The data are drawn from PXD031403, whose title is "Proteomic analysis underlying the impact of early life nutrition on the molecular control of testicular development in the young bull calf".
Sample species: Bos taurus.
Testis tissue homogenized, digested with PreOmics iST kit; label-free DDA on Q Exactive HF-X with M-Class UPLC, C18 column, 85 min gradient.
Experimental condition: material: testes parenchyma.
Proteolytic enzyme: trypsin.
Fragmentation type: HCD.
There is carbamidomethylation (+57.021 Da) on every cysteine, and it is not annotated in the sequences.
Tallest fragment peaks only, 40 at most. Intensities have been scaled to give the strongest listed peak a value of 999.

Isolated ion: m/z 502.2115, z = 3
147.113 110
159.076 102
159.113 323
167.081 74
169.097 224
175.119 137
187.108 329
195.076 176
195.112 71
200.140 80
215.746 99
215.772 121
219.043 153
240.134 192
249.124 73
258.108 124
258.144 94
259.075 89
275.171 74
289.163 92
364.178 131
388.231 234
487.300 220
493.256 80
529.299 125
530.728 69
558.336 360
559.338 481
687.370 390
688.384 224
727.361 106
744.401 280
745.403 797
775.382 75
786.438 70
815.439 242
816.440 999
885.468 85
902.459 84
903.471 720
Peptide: EM[Oxidation]APHM[Oxidation]AEWDQK, fairly confident, 90%
Monoisotopic mass: 1503.6123 Da
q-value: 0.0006
Protein: Isobutyryl-CoA dehydrogenase, mitochondrial (ACAD8, Q0NXR6)
Position in protein: 60-71
Organism: Bos taurus
Peak identities: 147.113 (y1); 258.144 (y2-NH3); 259.075 (b2-H2O); 275.171 (y2); 530.728 (y8^2)